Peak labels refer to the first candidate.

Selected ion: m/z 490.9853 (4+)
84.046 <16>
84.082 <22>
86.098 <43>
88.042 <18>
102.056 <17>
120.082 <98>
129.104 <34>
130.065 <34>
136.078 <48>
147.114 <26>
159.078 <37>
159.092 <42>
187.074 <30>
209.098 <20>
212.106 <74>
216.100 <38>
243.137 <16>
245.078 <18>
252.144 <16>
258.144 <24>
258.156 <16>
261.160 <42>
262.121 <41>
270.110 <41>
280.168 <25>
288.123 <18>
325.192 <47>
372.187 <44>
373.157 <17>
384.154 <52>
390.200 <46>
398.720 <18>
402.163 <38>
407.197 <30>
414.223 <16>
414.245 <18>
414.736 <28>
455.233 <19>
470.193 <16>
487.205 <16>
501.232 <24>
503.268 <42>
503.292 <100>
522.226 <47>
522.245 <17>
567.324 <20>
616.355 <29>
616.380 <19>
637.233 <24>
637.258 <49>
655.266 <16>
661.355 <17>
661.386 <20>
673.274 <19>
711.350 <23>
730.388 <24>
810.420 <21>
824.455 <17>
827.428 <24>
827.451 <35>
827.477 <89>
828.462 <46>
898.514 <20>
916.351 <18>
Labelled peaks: 84.082 imm(K-NH3); 86.098 imm(L/I); 102.056 imm(E); 120.082 imm(F); 129.104 y1-H2O; 147.114 y1; 159.078 a2; 187.074 b2; 216.100 internal-TN; 243.137 y4-H2O++; 245.078 internal-DE; 252.144 y4++; 261.160 y2; 262.121 internal-GGF; 270.110 b3-H2O; 288.123 b3; 372.187 y3-H2O; 384.154 b4-H2O; 390.200 y3; 402.163 b4; 501.232 b5; 503.292 y4; 616.355 y5; 655.266 b7-H2O; 673.274 b7; 810.420 y7-NH3; 827.451 y7; 898.514 y8; 916.351 b10
Candidate sequences:
1. DATNVGDEGGFAPNILENK | 99%
Molecular formula: C83H129N23O32
Monoisotopic mass: 1959.9174 Da
Precursor mass error: -2.7 ppm
Intensity explained: 50%
Cleavages seen: 13 of 18
Organism: Homo sapiens
Precursor neutral mass: 1959.912 Da

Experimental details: Organism(s): Homo sapiens. Recorded for this sample: material: induced pluripotent stem cells; strain: 32R1-P32. Protein cleavage by trypsin. Analysis was carried out on TripleTOF 5600.